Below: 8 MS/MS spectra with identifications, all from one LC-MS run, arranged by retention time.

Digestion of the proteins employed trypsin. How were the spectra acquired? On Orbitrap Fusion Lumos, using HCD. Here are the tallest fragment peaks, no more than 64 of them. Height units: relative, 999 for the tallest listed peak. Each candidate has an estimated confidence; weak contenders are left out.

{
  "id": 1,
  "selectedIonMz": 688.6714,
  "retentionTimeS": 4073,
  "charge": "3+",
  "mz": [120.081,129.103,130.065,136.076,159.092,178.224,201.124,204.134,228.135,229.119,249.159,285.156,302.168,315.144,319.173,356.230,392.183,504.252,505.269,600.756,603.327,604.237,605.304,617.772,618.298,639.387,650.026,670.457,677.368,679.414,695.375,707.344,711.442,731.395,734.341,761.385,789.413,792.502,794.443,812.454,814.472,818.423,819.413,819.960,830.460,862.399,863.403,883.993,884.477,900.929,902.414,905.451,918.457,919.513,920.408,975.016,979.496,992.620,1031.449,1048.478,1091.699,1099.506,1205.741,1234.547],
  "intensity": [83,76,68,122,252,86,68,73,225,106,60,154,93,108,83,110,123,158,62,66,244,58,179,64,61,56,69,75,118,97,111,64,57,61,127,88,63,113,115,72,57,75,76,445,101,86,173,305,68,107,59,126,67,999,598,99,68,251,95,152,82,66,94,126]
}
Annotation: 319.173 = y(3) +SGR, 504.252 = y(5) +GQ, 605.304 = y(6) +T, 734.341 = y(7) +E, 920.408 = y(9) +GE, 1048.478 = y(10) +Q, 1234.547 = y(11) +W, 617.772 = y(11)^2+, 618.298 = b(7), 731.395 = b(8) +L, 830.460 = b(9) +V, 902.414 = y(9)-H2O, 1031.449 = y(10)-NH3, 812.454 = b(9)-H2O, 159.092 = imm W
Peptide call: TSTASGLLVWQGEETGQSGR (prob. 0.90)
Formula: C86H138N26O33
Error: +0.2 ppm
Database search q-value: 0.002

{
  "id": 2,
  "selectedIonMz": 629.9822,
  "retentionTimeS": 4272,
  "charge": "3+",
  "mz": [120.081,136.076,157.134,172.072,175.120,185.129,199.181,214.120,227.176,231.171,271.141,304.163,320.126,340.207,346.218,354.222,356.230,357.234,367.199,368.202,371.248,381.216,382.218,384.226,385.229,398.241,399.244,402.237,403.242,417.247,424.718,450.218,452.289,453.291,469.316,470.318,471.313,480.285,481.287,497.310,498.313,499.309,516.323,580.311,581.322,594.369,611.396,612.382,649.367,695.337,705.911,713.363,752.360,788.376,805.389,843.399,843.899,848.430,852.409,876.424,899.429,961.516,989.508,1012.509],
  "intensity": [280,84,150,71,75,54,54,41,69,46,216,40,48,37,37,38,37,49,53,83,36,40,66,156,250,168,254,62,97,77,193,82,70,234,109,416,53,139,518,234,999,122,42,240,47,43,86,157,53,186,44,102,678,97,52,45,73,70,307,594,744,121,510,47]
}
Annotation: 175.120 = y(1) +R, 304.163 = y(2) +E, 417.247 = y(3) +I, 580.311 = y(4) +Y, 695.337 = y(5) +D, 752.360 = y(6) +G, 899.429 = y(7) +F, 450.218 = y(7)^2+, 1012.509 = y(8) +I, 788.376 = y(12)^2+, 852.409 = y(13)^2+ +Q, 185.129 = b(2) +AL, 713.363 = b(6), 876.424 = b(7) +Y, 989.508 = b(8) +I, 843.399 = y(13)-H2O^2+, 843.899 = y(13)-NH3^2+, 157.134 = a(2), 848.430 = a(7), 961.516 = a(8), 320.126 = int FGD, 120.081 = imm F, 136.076 = imm Y
Peptide call: ALQERDYIFGDYIER (prob. 0.99)
Formula: C85H126N22O27
Error: +4.5 ppm
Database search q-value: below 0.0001

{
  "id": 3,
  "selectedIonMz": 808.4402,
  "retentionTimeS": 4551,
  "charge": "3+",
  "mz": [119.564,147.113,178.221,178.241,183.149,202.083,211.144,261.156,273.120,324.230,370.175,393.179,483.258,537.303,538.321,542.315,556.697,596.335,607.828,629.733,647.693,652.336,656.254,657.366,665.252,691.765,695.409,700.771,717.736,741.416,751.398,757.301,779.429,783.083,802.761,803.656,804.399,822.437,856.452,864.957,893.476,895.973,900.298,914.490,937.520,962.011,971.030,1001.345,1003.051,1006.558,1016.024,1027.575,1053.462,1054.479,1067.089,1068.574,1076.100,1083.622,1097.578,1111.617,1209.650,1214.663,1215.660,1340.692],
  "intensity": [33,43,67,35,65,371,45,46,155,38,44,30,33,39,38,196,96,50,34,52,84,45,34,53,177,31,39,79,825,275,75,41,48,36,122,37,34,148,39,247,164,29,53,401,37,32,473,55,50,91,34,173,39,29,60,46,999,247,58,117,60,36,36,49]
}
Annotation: 147.113 = y(1) +K, 1083.622 = y(9), 542.315 = y(9)^2+, 1214.663 = y(10) +M, 607.828 = y(10)^2+, 657.366 = y(11)^2+ +V, 864.957 = y(15)^2+, 914.490 = y(16)^2+ +V, 971.030 = y(17)^2+ +L, 1027.575 = y(18)^2+ +I, 1076.100 = y(19)^2+ +P, 717.736 = y(19)^3+, 1111.617 = y(20)^2+ +A, 741.416 = y(20)^3+, 779.429 = y(21)^3+ +N, 202.083 = b(2) +SN, 273.120 = b(3) +A, 370.175 = b(4) +P, 483.258 = b(5) +I, 596.335 = b(6) +L, 695.409 = b(7) +V, 1209.650 = b(12), 1340.692 = b(13) +M, 856.452 = y(15)-NH3^2+, 1067.089 = y(19)-H2O^2+, 802.761 = precursor-NH3^3+, 183.149 = int PI-CO, 211.144 = int PI, 324.230 = int PIL, 538.321 = int PILVD, 1215.660 = y(10) 13C
Peptide call: SNAPILVDGKDVMPEVNRVLEK (prob. 0.90)
Formula: C105H179N29O34S
Error: +4.0 ppm
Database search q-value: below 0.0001

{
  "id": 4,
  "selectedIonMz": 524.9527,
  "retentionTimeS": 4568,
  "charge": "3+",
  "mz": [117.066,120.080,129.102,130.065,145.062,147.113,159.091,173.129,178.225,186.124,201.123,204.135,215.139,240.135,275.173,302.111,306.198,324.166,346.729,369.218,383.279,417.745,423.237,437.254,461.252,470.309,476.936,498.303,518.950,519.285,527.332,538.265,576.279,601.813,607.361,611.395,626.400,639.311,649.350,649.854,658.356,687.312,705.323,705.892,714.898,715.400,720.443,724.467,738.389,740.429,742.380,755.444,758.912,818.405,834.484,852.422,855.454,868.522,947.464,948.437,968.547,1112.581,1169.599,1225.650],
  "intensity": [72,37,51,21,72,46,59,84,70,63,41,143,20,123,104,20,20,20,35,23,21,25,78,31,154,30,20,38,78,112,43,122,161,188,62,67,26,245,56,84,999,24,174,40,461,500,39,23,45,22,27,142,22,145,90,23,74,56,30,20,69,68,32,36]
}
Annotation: 147.113 = y(1) +K, 204.135 = y(2) +G, 275.173 = y(3) +A, 461.252 = y(4) +W, 576.279 = y(5) +D, 705.323 = y(6) +E, 818.405 = y(7) +L, 601.813 = y(10)^2+ +RVE, 658.356 = y(11)^2+ +L, 714.898 = y(12)^2+ +I, 476.936 = y(12)^3+, 145.062 = b(2) +GS, 527.332 = b(5) +ILR, 626.400 = b(6) +V, 755.444 = b(7) +E, 868.522 = b(8) +L, 129.102 = y(1)-H2O, 186.124 = y(2)-H2O, 687.312 = y(6)-H2O, 649.350 = y(11)-H2O^2+, 705.892 = y(12)-H2O^2+, 240.135 = b(3)-H2O, 369.218 = b(7)-H2O^2+, 117.066 = a(2), 518.950 = precursor-H2O^3+, 173.129 = int SI-CO, 201.123 = int SI, 383.279 = int ILR, 470.309 = int SILR, 498.303 = int LRVE, 159.091 = imm W, 519.285 = precursor-H2O^3+ 13C, 649.854 = y(11)-H2O^2+ 13C, 715.400 = y(12)^2+ 13C
Peptide call: GSILRVELEDWAGK (prob. 0.99)
Formula: C70H113N19O22
Error: +3.5 ppm
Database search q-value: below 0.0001

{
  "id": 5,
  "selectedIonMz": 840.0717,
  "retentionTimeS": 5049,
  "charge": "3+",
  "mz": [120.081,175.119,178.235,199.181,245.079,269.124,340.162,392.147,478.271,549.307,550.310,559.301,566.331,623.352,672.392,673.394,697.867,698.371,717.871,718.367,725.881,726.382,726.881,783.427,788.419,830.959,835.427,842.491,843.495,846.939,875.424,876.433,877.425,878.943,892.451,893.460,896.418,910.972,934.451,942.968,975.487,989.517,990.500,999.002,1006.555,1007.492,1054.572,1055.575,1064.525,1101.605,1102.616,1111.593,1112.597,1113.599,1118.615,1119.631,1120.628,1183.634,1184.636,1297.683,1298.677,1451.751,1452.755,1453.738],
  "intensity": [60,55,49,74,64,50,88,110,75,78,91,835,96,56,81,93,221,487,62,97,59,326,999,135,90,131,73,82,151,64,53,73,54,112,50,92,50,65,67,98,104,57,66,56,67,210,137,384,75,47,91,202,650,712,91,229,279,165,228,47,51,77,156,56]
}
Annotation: 896.418 = y(8), 835.427 = y(15)^2+, 878.943 = y(16)^2+ +S, 942.968 = y(17)^2+ +Q, 1007.492 = y(18)^2+ +E, 245.079 = b(2) +ED, 392.147 = b(3) +F, 697.867 = y(13)-H2O^2+, 698.371 = y(13)-NH3^2+, 846.939 = y(16)-CH4SO^2+, 910.972 = y(17)-CH4SO^2+, 934.451 = y(17)-NH3^2+, 975.487 = y(18)-CH4SO^2+, 120.081 = imm F
Peptide call: EDFLEQSEQLFGAKPM(+15.99)SLTGM(+15.99)K (prob. 0.90)
Formula: C109H172N26O38S2
Error: +6.6 ppm
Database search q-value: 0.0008
Likely co-fragmented peptide: LLGPNAGPDGLIPWTR, 2+, precursor 838.96. Ions: 175.119 = y(1), 559.301 = y(4), 566.331 = b(6), 623.352 = b(7), 672.392 = y(5), 842.491 = y(7), 1054.572 = y(9), 1111.593 = y(10)

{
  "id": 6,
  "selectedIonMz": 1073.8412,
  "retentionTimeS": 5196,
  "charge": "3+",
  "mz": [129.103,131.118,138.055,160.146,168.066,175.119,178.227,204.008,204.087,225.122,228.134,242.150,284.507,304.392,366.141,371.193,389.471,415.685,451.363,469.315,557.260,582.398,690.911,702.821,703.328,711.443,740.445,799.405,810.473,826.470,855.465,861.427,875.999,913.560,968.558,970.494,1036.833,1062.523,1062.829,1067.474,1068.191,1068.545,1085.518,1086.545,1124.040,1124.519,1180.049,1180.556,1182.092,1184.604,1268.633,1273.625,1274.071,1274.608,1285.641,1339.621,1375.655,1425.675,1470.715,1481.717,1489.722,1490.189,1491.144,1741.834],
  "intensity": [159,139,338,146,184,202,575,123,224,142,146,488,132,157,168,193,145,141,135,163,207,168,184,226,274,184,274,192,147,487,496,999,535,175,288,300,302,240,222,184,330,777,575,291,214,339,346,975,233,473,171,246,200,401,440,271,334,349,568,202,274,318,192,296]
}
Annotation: 175.119 = y(1) +R, 861.427 = y(7), 557.260 = y(9)^2+ +HD, 702.821 = y(12)^2+ +GSF, 1067.474 = y(18)^2+, 1180.556 = y(20)^2+ +LL, 242.150 = b(2) +LQ, 371.193 = b(3) +E, 1180.049 = b(20)^2+, 225.122 = b(2)-NH3, 1068.545 = b(9)-H2O, 703.328 = y(12)^2+ 13C
Peptide call: LQETAMWLLSQQRDDGSFHDPFPVMDR (prob. 0.90)
Formula: C141H211N39O44S2
Error: +3.2 ppm
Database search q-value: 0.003

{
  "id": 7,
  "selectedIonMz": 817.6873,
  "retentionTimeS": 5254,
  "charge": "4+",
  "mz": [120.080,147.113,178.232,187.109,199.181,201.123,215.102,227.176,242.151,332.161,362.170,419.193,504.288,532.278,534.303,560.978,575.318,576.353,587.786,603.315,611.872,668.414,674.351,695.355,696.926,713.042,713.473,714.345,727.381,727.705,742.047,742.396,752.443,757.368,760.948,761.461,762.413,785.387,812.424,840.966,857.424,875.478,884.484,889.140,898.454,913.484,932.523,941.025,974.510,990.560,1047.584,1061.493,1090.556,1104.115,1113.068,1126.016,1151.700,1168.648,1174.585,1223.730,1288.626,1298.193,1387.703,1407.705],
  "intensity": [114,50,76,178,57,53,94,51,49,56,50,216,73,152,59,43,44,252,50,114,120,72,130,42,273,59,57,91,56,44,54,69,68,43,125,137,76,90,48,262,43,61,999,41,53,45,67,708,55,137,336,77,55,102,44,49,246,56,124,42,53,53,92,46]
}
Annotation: 147.113 = y(1) +K, 1151.700 = y(11), 576.353 = y(11)^2+, 611.872 = y(12)^2+ +A, 668.414 = y(13)^2+ +L, 696.926 = y(14)^2+ +G, 760.948 = y(15)^2+ +Q, 840.966 = y(16)^2+ +C(+57.02), 560.978 = y(16)^3+, 884.484 = y(17)^2+ +S, 941.025 = y(18)^2+ +I, 990.560 = y(19)^2+ +V, 1047.584 = y(20)^2+ +N, 1104.115 = y(21)^2+ +L, 889.140 = y(26)^3+, 215.102 = b(2) +DV, 362.170 = b(3) +F, 419.193 = b(4) +G, 532.278 = b(5) +L, 603.315 = b(6) +A, 674.351 = b(7) +A, 1061.493 = b(11), 1174.585 = b(12) +L, 1288.626 = b(13) +N, 1387.703 = b(14) +V, 752.443 = y(15)-NH3^2+, 875.478 = y(17)-H2O^2+, 932.523 = y(18)-NH3^2+, 187.109 = a(2), 575.318 = a(6), 201.123 = int IS, 242.151 = int QL, 120.080 = imm F
Peptide call: DVFGLAAGSDQLNVISC(+57.02)QGLAPQGRPGISLVK (prob. 0.99)
Formula: C142H235N41O45S
Error: +3.7 ppm
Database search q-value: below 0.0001

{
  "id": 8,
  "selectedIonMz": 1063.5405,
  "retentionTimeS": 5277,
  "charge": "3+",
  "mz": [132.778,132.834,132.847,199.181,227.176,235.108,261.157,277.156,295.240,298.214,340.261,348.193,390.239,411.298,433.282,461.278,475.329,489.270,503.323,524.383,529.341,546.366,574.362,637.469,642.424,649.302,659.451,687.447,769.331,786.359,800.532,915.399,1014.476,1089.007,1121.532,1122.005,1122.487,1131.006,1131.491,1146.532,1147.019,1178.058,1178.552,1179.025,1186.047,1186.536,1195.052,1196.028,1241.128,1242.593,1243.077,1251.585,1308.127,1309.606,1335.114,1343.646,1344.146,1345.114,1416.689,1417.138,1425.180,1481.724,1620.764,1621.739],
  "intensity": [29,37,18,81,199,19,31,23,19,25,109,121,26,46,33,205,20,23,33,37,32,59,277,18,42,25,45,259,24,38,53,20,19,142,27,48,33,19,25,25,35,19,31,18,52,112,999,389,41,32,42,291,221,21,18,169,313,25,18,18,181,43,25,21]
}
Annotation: 261.157 = y(2) +NK, 489.270 = y(4) +LD, 649.302 = y(5) +C(+57.02), 786.359 = y(6) +H, 915.399 = y(7) +E, 1014.476 = y(8) +V, 1620.764 = y(13), 1089.007 = y(19)^2+, 1146.532 = y(20)^2+ +D, 1195.052 = y(21)^2+ +P, 1251.585 = y(22)^2+ +L, 1308.127 = y(23)^2+ +I, 1343.646 = y(24)^2+ +A, 1425.180 = y(25)^2+ +Y, 1481.724 = y(26)^2+ +I, 227.176 = b(2) +LL, 340.261 = b(3) +I, 503.323 = b(4) +Y, 574.362 = b(5) +A, 687.447 = b(6) +I, 800.532 = b(7) +L, 769.331 = y(6)-NH3, 1186.047 = y(21)-H2O^2+, 1186.536 = y(21)-NH3^2+, 1242.593 = y(22)-H2O^2+, 1243.077 = y(22)-NH3^2+, 199.181 = a(2), 475.329 = a(4), 546.366 = a(5), 659.451 = a(6), 235.108 = int YA, 277.156 = int IY, 298.214 = int AIL, 348.193 = int IYA, 390.239 = int LIY, 461.278 = int LIYA, 1344.146 = y(24)^2+ 13C
Peptide call: LLIYAILPDGEVVGDSARYEVEHC(+57.02)LDNK (prob. 0.99)
Formula: C141H222N36O46S
Error: +4.3 ppm
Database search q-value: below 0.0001